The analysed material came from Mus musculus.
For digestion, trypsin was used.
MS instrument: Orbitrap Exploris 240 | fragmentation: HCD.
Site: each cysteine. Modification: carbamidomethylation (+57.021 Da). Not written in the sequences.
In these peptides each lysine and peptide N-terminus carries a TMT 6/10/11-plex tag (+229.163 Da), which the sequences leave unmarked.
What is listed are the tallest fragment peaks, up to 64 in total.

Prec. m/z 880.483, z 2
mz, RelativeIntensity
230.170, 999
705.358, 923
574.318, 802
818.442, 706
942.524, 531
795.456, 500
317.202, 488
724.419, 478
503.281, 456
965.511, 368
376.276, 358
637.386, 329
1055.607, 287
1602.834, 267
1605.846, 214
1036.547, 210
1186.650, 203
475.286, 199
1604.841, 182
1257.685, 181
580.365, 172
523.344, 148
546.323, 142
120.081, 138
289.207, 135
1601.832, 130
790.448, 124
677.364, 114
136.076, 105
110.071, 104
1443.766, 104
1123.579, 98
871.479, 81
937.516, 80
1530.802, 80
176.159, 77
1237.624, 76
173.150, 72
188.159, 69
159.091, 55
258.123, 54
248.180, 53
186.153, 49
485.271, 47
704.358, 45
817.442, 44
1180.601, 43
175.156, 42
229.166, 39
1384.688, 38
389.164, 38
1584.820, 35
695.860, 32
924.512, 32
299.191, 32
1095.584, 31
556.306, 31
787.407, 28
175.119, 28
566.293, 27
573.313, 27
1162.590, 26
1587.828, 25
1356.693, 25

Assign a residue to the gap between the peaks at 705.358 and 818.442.
A residue mass of 113.084, that of leucine or isoleucine (L/I), matches the observed gap of 113.084.

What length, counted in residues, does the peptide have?
Number of residues: 12.

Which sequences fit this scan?
SWAMLFASGGFK [very high, 99%]

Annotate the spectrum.
120.081 = immonium F; 159.091 = immonium W; 230.170 = intact tag; 258.123 = internal WA; 289.207 = a1; 317.202 = b1; 376.276 = y1; 389.164 = internal WAM; 475.286 = a2; 485.271 = b2-H2O; 503.281 = b2; 523.344 = y2; 546.323 = a3; 556.306 = b3-H2O; 574.318 = b3; 580.365 = y3; 637.386 = y4; 677.364 = a4; 705.358 = b4; 724.419 = y5; 790.448 = a5; 795.456 = y6; 818.442 = b5; 871.479 = p-H2O++; 924.512 = y7-H2O; 937.516 = a6; 942.524 = y7; 965.511 = b6; 1036.547 = b7; 1055.607 = y8; 1095.584 = a8; 1123.579 = b8; 1162.590 = b9-H2O; 1180.601 = b9; 1186.650 = y9; 1237.624 = b10; 1257.685 = y10; 1356.693 = a11; 1384.688 = b11; 1443.766 = y11